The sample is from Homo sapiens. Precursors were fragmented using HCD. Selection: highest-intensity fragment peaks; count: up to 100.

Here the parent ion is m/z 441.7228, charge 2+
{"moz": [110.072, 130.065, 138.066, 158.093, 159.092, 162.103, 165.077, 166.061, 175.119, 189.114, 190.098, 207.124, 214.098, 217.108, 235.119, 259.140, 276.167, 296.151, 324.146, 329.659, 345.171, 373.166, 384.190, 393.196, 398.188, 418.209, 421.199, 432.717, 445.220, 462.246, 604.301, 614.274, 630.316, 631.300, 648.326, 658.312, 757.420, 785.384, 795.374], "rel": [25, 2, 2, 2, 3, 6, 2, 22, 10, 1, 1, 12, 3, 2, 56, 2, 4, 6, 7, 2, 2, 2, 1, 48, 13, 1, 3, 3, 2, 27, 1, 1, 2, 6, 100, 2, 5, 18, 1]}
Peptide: PHWWTR
ID confidence: 99%
Formula: C43H55N13O8; Error: +1.6 ppm; Bonds covered: 5 of 5; Source protein: Carbohydrate sulfotransferase 15 (CHST15, Q7LFX5); Organism: Homo sapiens; Precursor neutral mass: 881.431 Da
Identified fragments: 175.119: y1 | 276.167: y2 | 462.246: y3 | 648.326: y4 | 785.384: y5 | 393.196: y5^2 | 235.119: b2 | 421.199: b3 | 158.093: y1-17 | 259.140: y2-17 | 445.220: y3-17 | 630.316: y4-18 | 631.300: y4-17 | 384.190: y5-18^2 | 217.108: b2-18 | 207.124: a2 | 432.717: prec-18^2 | 296.151: internal HW-28 | 324.146: internal HW | 345.171: internal WW-28 | 373.166: internal WW | 110.072: imm H | 159.092: imm W